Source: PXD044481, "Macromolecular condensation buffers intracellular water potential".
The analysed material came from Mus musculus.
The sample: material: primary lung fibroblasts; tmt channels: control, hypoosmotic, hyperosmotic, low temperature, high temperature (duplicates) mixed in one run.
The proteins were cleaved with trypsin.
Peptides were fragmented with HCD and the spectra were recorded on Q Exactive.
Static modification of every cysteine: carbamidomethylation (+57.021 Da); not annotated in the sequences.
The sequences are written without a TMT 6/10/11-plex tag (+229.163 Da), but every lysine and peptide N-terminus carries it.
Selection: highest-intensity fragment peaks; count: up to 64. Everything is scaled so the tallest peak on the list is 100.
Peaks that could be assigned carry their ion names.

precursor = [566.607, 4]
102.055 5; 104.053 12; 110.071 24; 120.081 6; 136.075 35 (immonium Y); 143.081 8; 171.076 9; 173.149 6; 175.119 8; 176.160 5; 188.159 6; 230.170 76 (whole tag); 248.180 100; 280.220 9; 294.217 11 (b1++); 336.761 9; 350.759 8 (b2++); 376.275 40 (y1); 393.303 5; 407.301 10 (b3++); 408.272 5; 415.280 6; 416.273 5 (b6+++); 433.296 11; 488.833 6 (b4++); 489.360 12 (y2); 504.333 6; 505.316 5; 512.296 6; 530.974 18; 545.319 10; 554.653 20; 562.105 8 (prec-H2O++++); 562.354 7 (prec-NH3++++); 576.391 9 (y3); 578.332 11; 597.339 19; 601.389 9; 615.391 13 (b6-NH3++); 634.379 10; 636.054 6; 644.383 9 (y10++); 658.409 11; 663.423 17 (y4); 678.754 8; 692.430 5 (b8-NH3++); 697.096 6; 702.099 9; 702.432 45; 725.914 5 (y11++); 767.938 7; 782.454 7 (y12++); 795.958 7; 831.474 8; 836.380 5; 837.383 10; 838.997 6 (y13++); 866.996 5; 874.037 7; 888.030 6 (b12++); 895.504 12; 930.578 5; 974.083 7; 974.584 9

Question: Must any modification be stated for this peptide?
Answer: None to report.

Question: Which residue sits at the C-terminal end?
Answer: Lysine (K)

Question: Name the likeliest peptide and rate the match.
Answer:
* KLLYNRPGTVSSLK 99%

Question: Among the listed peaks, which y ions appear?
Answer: y1, y2, y3, y4, y10, y11, y12 and y13.

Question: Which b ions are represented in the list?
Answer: b1, b2, b3, b4, b6 and b12.

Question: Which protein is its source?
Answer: Protein DEK (Dek, Q7TNV0), residues 115 to 128.